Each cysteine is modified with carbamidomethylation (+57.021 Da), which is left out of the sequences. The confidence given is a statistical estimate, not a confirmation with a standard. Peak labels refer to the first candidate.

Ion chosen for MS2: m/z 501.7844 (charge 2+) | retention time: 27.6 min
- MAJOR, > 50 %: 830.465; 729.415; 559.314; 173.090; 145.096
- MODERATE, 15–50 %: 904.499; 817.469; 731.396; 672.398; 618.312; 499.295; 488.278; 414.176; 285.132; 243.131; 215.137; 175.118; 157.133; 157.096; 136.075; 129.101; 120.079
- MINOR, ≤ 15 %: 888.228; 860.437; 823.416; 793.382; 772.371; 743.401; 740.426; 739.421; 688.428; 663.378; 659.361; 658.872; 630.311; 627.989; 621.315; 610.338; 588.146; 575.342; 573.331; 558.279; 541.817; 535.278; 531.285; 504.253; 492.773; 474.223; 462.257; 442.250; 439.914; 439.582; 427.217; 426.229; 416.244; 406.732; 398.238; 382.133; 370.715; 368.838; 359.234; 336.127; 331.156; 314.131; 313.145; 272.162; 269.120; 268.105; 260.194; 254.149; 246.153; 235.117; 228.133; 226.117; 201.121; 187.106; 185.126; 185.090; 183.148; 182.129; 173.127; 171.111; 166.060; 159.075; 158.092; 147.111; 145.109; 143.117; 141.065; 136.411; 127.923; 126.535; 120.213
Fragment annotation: 145.096 -> a2 | 158.092 -> y1-17 | 173.090 -> b2 | 175.118 -> y1 | 226.117 -> b3-18 | 313.145 -> b4-18 | 331.156 -> b4 | 359.234 -> y3 | 406.732 -> y8-18^2 | 426.229 -> b5-18 | 442.250 -> y9-18^2 | 488.278 -> y4 | 492.773 -> precursor-18^2 | 559.314 -> y5 | 672.398 -> y6 | 830.465 -> y8
Candidate sequences: {"TAASIAEALR": "98%"}
Modifications: none; Elemental formula: C42H75N13O15; Calculated monoisotopic mass: 1001.5506 Da; Explained intensity: 36%; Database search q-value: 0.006; Stretches of unproven order: T1-A2, A3-S4, A8-L9

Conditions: The protein sample was treated with trypsin for digestion. Fragmentation was carried out by HCD, with Orbitrap Exploris 480 as the instrument.